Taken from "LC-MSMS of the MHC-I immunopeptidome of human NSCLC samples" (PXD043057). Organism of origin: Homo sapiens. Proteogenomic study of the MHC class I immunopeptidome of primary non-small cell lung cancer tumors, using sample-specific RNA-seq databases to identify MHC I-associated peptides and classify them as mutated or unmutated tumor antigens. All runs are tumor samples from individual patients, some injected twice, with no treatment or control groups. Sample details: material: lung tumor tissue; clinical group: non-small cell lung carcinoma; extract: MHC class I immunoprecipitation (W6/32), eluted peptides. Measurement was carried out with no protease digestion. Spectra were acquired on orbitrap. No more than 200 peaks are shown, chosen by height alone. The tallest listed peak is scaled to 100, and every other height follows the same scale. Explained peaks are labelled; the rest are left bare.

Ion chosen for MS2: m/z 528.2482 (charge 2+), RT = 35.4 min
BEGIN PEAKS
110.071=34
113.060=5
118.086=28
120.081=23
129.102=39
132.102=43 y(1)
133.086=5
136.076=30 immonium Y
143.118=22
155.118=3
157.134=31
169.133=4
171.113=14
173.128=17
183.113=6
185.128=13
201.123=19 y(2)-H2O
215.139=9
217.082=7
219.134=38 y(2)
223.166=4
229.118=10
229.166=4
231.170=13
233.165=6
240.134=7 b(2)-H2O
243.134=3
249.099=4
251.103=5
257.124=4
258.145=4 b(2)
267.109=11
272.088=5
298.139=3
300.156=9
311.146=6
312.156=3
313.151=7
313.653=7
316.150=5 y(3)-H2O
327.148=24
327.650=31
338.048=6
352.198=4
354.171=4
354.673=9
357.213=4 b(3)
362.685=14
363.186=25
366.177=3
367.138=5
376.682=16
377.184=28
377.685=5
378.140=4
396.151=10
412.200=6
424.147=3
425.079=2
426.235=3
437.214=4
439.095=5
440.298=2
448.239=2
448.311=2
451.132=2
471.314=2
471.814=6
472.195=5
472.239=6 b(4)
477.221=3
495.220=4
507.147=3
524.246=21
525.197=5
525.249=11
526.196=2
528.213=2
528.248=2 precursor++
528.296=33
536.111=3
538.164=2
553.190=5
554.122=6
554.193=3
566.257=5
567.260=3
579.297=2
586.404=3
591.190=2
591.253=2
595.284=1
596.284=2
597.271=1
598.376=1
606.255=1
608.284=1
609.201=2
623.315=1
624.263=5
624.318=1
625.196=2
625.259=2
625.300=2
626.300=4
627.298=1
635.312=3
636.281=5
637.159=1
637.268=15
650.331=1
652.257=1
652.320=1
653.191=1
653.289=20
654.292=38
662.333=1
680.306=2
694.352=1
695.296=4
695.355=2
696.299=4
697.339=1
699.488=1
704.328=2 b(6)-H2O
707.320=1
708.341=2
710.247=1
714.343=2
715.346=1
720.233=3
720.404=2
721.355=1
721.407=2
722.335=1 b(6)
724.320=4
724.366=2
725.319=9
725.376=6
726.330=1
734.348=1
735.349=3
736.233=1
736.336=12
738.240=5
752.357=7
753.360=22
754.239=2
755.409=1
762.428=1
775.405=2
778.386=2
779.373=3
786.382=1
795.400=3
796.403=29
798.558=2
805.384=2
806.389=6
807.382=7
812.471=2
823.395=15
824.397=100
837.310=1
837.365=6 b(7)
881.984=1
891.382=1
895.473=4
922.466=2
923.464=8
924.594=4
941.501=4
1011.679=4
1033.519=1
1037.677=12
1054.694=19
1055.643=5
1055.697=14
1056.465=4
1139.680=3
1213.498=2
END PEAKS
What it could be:
1. KEVDYSDSL (very likely)
Modifications: none
Formula: C45H70N10O19
Cleavages seen: 6 of 8
Protein: SWI/SNF-related matrix-associated actin-dependent regulator of chromatin subfamily A member 4 (SMARCA4, P51532)
Location: 1375-1383
Taxon: Homo sapiens
Order not fixed by the main ion series: K1-E2, Y5-S6